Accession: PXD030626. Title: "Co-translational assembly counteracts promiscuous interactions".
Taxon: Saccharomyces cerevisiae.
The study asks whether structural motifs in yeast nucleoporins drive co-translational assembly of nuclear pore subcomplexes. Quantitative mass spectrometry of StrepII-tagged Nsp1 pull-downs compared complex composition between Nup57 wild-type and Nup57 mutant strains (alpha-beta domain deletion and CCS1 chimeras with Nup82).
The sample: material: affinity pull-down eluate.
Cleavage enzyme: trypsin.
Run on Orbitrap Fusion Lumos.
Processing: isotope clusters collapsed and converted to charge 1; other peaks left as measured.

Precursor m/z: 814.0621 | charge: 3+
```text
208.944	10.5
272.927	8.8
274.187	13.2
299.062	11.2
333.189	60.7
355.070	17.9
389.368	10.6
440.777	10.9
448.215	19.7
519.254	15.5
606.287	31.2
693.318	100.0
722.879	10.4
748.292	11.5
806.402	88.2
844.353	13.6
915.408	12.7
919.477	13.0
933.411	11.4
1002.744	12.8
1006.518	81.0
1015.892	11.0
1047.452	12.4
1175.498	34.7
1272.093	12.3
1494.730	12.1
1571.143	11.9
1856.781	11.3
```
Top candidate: QANGNFDIANEFISILSSAN(+0.98)GTR
Chance of being right: 0.90
Lower-ranked matches: none
PTMs: deamidation on N20
Mass error: -0.9 ppm
Matched intensity: 59%
Bond coverage: 7 of 22
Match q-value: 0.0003
Order not shown by the fragments: Q1-I13, S14-I15, G21-R23
Identified fragments: 333.189: y3, 448.215: y4, 519.254: y5, 606.287: y6, 693.318: y7, 806.402: y8, 1006.518: y10